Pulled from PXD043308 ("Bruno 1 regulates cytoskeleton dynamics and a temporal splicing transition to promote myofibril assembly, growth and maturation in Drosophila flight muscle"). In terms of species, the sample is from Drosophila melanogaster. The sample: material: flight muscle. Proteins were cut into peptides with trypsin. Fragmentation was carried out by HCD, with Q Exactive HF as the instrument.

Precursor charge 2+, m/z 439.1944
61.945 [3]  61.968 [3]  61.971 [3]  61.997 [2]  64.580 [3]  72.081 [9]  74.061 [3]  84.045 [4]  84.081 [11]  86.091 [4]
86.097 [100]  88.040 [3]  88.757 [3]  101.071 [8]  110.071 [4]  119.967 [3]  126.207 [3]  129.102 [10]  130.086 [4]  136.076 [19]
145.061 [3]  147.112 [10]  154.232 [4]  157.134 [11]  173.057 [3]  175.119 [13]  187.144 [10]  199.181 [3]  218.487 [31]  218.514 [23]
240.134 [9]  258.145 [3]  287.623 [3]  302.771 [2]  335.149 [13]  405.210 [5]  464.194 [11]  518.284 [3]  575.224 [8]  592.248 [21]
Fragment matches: [(84.045, "immonium E-H2O"), (86.097, "immonium L/I"), (88.040, "a1"), (101.071, "immonium Q"), (145.061, "a2"), (173.057, "b2"), (175.119, "y1"), (258.145, "a3"), (287.623, "y4-H2O 2+"), (335.149, "y2"), (464.194, "y3"), (575.224, "y4-NH3"), (592.248, "y4")]
Peptide call: DGIQEC[+57.0215]R (prob. 99%)
Monoisotopic mass: 876.3760 Da; Error: -2.0 ppm; Matched intensity: 50%; Cleavages seen: 5 of 6; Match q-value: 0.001; Source protein: Acyl-coenzyme A oxidase (Acox3, B7Z028); Organism: Drosophila melanogaster; Observed mass: 876.374 Da